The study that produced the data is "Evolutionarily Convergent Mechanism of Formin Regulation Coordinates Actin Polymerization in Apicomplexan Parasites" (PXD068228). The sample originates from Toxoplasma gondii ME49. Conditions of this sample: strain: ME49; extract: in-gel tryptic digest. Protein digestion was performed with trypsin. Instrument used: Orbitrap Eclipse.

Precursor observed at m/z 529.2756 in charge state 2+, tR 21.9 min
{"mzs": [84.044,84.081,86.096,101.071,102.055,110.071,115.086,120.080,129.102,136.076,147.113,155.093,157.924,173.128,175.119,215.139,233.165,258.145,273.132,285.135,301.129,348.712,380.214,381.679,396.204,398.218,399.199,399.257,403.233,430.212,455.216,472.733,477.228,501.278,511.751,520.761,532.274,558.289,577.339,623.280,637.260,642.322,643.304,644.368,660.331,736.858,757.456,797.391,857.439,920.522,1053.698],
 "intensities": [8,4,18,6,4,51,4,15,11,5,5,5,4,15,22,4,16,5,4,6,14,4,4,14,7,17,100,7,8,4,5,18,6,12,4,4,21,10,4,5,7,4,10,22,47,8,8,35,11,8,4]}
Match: LFHQELDR
Confidence: 0.99
Next best: n/a
PTMs: none
Formula: C47H72N14O14
Monoisotopic mass: 1056.5352 Da
Error: +1.3 ppm
Explained intensity: 64%
Backbone bonds with an ion: 6 of 7
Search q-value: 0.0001
Organism: Toxoplasma gondii
Precursor neutral mass: 1056.537 Da
Order not fixed by the main ion series: L6-D7
Peaks accounted for:
399.199,y6²⁺
110.071,imm. H
660.331,y5
797.391,y6
175.119,y1
532.274,y4
86.096,imm. L/I
472.733,y7²⁺
398.218,b3
233.165,a2
120.080,imm. F
643.304,y5-NH3
84.044,imm. E-H2O
403.233,y3
101.071,imm. Q
285.135,int(FH)
520.761,precursor-NH3²⁺
642.322,y5-H2O
102.055,imm. E